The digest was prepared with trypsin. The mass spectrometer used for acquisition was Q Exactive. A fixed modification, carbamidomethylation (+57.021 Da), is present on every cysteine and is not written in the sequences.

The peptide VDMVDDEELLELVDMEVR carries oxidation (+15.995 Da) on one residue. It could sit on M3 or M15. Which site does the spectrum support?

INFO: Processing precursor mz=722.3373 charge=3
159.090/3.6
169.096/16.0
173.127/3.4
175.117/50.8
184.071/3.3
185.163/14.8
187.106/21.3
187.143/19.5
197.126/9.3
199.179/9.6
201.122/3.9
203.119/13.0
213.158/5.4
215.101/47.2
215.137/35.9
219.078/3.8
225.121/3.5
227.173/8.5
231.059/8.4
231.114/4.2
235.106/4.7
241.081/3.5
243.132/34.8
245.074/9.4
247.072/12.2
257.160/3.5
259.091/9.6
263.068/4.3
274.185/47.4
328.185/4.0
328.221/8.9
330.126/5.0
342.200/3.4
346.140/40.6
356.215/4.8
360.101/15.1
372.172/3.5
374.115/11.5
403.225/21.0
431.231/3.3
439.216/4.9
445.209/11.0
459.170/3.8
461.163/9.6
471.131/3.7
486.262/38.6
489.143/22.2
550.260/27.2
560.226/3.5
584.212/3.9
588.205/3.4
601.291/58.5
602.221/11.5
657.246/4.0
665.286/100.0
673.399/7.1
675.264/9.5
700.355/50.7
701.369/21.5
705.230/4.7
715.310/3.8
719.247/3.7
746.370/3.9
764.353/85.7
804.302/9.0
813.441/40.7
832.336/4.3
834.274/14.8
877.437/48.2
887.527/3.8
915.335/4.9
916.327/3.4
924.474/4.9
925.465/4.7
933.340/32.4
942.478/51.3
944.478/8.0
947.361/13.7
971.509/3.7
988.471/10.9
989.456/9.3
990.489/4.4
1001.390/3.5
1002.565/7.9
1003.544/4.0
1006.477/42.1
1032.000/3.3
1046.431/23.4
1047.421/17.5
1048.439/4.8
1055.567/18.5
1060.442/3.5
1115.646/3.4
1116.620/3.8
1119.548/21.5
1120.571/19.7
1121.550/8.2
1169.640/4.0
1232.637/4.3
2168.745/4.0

The position is M15, as in VDMVDDEELLELVDM(ox)EVR. It is M15, and not M3, that fits y5 at 665.286, y6 at 764.353 and y7 at 877.437.

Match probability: 0.99
Interpreted peaks: 175.117: y1 | 274.185: y2 | 403.225: y3 | 550.260: y4 | 665.286: y5 | 764.353: y6 | 877.437: y7 | 1006.477: y8 | 1232.637: y10 | 215.101: b2 | 346.140: b3 | 445.209: b4 | 675.264: b6 | 804.302: b7 | 933.340: b8 | 1046.431: b9 | 257.160: y2-NH3 | 486.262: y4-CH4SO | 601.291: y5-CH4SO | 700.355: y6-CH4SO | 813.441: y7-CH4SO | 942.478: y8-CH4SO | 988.471: y8-H2O | 989.456: y8-NH3 | 1055.567: y9-CH4SO | 657.246: b6-H2O | 915.335: b8-H2O | 187.106: a2 | 185.163: LV-CO internal | 199.179: LL-CO internal | 203.119: MV-CO internal | 213.158: LV internal | 215.137: EL-CO internal | 219.078: DM-CO internal | 225.121: EL-H2O internal | 227.173: LL internal | 231.059: DD internal | 231.114: MV internal | 241.081: EE-H2O internal | 243.132: EL internal | 245.074: DE internal | 247.072: DM internal | 259.091: EE internal | 263.068: DM(ox) internal | 328.185: LVD internal | 330.126: VDD internal | 342.200: ELV internal | 356.215: ELL internal | 360.101: DDE internal | 372.172: EEL internal | 374.115: DEE internal | 459.170: VDDE internal | 461.163: DMVD internal | 489.143: DDEE internal